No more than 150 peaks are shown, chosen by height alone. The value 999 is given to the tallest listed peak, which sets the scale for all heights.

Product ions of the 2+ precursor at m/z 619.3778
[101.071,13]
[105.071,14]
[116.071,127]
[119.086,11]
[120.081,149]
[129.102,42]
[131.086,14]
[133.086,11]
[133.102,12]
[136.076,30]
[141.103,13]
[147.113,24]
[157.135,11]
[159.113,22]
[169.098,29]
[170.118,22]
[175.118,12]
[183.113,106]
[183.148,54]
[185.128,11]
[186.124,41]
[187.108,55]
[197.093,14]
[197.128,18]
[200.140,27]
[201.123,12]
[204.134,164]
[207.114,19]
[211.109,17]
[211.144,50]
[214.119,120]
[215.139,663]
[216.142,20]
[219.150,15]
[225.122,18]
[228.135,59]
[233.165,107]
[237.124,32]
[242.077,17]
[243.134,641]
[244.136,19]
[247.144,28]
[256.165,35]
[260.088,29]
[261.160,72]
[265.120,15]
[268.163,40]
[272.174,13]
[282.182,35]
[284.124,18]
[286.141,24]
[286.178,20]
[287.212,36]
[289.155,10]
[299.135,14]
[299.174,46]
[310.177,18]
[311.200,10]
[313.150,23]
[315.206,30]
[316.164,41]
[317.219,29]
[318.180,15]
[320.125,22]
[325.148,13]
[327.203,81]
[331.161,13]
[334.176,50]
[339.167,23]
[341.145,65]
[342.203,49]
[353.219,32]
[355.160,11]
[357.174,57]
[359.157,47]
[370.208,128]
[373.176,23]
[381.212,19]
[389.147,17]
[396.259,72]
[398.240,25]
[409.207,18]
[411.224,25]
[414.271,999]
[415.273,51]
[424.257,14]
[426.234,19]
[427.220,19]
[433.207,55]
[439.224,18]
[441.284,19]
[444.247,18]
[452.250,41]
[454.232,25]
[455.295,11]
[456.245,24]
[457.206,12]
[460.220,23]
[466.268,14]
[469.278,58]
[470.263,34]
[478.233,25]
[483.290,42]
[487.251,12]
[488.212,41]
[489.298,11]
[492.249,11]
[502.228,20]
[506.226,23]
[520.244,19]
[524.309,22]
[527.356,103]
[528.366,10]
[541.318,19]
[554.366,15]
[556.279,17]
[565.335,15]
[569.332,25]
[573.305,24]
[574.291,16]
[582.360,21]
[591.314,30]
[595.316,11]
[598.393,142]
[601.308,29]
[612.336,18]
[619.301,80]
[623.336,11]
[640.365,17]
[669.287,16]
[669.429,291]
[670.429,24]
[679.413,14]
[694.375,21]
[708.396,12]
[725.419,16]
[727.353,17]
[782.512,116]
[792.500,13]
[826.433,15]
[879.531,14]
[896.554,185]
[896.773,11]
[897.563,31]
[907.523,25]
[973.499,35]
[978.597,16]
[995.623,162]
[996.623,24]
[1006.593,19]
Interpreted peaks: y(1) +K (147.113), y(2) +G (204.134), y(3) +L (317.219), y(4) +P (414.271), y(5) +I (527.356), y(6) +A (598.393), y(7) +A (669.429), y(8) +L (782.512), y(9) +N (896.554), y(10) +V (995.623), b(2) +VE(me) (243.134), b(3) +V (342.203), b(4) +N (456.245), b(5) +L (569.332), b(6) +A (640.365), y(1)-H2O (129.102), y(2)-H2O (186.124), y(2)-NH3 (187.108), y(4)-H2O (396.259), y(9)-NH3 (879.531), y(10)-NH3 (978.597), b(2)-H2O (225.122), b(6)-NH3 (623.336), b(7)-NH3 (694.375), a(2) (215.139), internal-LA-CO (157.135), internal-IP-CO (183.148), internal-LA (185.128), internal-NL-CO (200.140), internal-IP (211.144), internal-VN (214.119), internal-NL (228.135), internal-LAA (256.165), internal-PLG (268.163), internal-AIP (282.182), internal-VNL (327.203), internal-E(me)VN-H2O (339.167), internal-AAIP (353.219), internal-E(me)VN (357.174), internal-NLAA (370.208), internal-VNLA (398.240), internal-E(me)VNL (470.263), a(2) isotope (216.142), b(2) isotope (244.136), y(4) isotope (415.273), y(7) isotope (670.429), y(9) isotope (897.563), y(10) isotope (996.623)
Best match: VE(me)VNLAAIPLGK
Estimated confidence: good
Mods: methylation on E2; Formula: C57H100N14O16; Backbone bonds with an ion: 10 of 11; Protein match: Cytochrome b-c1 complex subunit Rieske, mitochondrial (RIP1, P08067); Position in protein: 94-105; Order taken from the database: V1-E2

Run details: Organism: Saccharomyces cerevisiae. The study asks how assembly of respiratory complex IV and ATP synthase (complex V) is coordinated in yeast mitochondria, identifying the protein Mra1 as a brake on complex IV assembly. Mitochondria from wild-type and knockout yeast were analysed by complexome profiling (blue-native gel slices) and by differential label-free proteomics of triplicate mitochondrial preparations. Protease used: trypsin. MS used: Orbitrap Exploris 480.